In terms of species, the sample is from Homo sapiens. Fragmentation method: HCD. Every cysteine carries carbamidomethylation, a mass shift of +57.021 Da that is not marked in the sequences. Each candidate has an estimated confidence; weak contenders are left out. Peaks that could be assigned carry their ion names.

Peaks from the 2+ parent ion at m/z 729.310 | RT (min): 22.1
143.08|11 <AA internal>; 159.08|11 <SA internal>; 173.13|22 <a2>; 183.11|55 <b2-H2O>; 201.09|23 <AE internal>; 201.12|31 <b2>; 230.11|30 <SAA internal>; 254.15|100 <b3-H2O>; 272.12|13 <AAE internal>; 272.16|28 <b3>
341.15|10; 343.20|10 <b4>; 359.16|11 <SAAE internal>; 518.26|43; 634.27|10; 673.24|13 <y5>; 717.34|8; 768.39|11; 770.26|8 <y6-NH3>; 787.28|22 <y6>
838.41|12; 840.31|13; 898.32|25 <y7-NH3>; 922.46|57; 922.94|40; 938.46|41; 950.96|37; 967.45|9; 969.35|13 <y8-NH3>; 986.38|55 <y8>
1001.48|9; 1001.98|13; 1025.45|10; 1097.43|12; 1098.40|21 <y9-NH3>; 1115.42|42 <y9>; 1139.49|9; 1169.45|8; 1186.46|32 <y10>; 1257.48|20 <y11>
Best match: LSAAEAQNHCNQ(deam)N
Chance of being right: 0.65
Alternative assignments: LSAAEAQNHCN(deam)QN (prob. 0.20); LSAAEAQNHCNQN(deam) (prob. 0.15)
Source protein: Complement component C1q receptor (CD93, Q9NPY3)